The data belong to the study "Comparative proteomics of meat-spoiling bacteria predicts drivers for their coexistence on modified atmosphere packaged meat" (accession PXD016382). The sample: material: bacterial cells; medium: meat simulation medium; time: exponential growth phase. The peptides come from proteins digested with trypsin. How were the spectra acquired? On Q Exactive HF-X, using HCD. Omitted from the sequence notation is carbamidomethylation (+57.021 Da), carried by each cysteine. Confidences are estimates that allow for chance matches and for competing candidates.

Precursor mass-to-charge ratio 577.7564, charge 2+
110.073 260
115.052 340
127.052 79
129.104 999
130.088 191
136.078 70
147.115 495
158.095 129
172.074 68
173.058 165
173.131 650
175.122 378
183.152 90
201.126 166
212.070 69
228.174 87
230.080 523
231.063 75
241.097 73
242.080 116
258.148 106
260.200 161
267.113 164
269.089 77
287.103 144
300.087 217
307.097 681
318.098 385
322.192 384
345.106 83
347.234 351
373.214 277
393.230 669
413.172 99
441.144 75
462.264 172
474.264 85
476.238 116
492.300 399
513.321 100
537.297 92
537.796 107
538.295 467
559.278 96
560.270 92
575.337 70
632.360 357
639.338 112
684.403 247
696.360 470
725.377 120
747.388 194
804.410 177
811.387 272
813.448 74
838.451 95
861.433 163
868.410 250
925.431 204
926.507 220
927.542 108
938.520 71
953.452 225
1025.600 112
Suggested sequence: GGDGGDGM(+15.99)VAFR
Conf.: 0.99
Modifications: oxidation on M8 | Calculated monoisotopic mass: 1153.4822 Da | Error: +13.9 ppm | Explained intensity: 39% | Bond coverage: 10 of 11
Ions assigned: b2 at 115.052, y1-NH3 at 158.095, y1 at 175.122, b3-H2O at 212.070, b3 at 230.080, b4-H2O at 269.089, b4 at 287.103, y2 at 322.192, int. DGGD at 345.106, y3 at 393.230, b6-H2O at 441.144, y4 at 492.300, y5-CH4SO at 575.337, y6-CH4SO at 632.360, y5 at 639.338, y6 at 696.360, y7-CH4SO at 747.388, y8-CH4SO at 804.410, y7 at 811.387, y9-CH4SO at 861.433, y8 at 868.410, y9 at 925.431